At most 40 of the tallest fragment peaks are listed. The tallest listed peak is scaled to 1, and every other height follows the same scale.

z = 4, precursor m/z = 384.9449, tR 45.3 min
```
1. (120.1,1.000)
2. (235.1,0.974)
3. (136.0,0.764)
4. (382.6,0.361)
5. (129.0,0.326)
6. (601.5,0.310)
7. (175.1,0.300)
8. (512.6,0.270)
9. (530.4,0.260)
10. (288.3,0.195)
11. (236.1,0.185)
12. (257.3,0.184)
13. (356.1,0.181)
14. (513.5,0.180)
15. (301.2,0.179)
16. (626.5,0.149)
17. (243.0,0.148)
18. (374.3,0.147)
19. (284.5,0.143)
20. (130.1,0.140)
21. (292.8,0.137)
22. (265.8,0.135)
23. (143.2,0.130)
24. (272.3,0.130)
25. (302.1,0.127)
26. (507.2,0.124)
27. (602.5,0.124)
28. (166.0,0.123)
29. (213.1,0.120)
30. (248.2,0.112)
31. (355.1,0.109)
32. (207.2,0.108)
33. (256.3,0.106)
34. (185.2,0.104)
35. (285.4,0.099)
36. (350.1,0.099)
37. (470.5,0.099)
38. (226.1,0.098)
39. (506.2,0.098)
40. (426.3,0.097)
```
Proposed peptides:
- PHFEDFYANKLR [99%]
Modified residues: none | Molecular formula: C72H101N19O19 | Share of listed intensity explained: 52% | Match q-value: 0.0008 | From protein: Uncharacterized protein (BK022_15125, A0A1S1P3Z5) | Taxon: Methylorubrum extorquens | Observed mass: 1535.750 Da | Order not fixed by the main ion series: P1-H2, F3-D5, N9-K10
Peak annotations: 120.1 [imm(F)], 136.0 [imm(Y)], 175.1 [y1+], 207.2 [a2+], 235.1 [b2+], 288.3 [y2+], 382.6 [y6++], 530.4 [y4+], 601.5 [y5+], 602.5 [y5+ isotope], 626.5 [b5+]

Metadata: Sample from Methylorubrum extorquens PA1. The sample: strain: PA1; material: bacterial cells. The peptides come from proteins digested with trypsin. The spectra come from Orbitrap Fusion, and fragmentation was by HCD. Fragment tolerance: 0.5 m/z.